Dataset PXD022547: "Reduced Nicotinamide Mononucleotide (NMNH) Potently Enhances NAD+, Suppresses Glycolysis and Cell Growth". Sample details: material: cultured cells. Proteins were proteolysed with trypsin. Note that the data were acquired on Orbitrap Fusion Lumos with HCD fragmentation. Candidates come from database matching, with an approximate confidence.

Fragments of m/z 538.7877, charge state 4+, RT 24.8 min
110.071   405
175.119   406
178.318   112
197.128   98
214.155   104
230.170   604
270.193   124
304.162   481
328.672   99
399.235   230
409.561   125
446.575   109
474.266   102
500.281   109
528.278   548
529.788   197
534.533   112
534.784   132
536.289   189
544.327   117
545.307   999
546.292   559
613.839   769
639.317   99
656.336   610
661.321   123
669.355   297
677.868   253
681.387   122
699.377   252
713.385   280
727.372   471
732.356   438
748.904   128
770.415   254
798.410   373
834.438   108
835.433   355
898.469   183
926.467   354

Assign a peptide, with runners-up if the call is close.
RLEEQAAQHK(+229.16)ADIEER
Confidence: secure, 99%
Lower-ranked matches: none

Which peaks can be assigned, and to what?
175.119 → y1
304.162 → y2
546.292 → y4
661.321 → y5
732.356 → y6
545.307 → y7 2+
613.839 → y8 2+
409.561 → y8 3+
677.868 → y9 2+
713.385 → y10 2+
748.904 → y11 2+
270.193 → b2
399.235 → b3
528.278 → b4
656.336 → b5
328.672 → b5 2+
727.372 → b6
798.410 → b7
926.467 → b8
474.266 → b10 3+
536.289 → b12 3+
669.355 → y9-NH3 2+
500.281 → a4
699.377 → a6
770.415 → a7
898.469 → a8
534.533 → precursor-NH3 4+
544.327 → int. K(+229.16)AD
681.387 → int. HK(+229.16)AD
110.071 → immonium H
230.170 → tag ion
534.784 → precursor-NH3 4+ iso1

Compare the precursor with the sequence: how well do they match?
Computed m/z 538.7882, giving -0.9 ppm error.